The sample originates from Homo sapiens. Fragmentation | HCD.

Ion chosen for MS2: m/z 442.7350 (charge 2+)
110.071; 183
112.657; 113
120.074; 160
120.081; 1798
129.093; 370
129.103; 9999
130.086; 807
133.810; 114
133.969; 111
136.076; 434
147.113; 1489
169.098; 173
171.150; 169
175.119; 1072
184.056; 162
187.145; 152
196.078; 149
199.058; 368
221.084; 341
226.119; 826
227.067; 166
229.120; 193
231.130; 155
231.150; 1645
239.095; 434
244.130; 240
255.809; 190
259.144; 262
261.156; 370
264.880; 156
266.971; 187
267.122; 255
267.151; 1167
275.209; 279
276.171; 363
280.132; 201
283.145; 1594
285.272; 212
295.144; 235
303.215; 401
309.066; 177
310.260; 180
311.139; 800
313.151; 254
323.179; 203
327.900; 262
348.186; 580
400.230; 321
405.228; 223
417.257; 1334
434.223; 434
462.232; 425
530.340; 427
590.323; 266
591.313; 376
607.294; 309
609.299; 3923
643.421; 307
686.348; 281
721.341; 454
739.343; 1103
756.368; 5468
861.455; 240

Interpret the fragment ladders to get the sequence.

A neutral mass of 883.455 Da follows from the precursor at m/z 442.7350 with charge 2+.

y series, read from the C-terminus, beginning at water plus a proton (19.018):
y1 147.113: +128.095 = K
y2 261.156: +114.043 = N
y3 348.186: +87.030 = S
y4 462.232: +114.046 = N
y5 609.299: +147.067 = F
y6 756.368: +147.069 = F
End of the y ladder to MH+: 128.09 = K

Peptide match KFFNSNK; calc. mass 883.455 Da.

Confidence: 99%
Matched peaks: 147.11 is y1, 261.16 is y2, 348.19 is y3, 462.23 is y4, 609.30 is y5, 756.37 is y6, 276.17 is b2, 129.10 is y1-H2O, 130.09 is y1-NH3, 244.13 is y2-NH3, 739.34 is y6-NH3, 259.14 is b2-NH3, 405.23 is b3-H2O, 607.29 is b5-NH3, 434.22 is parent-NH3^2, 120.08 is imm(F)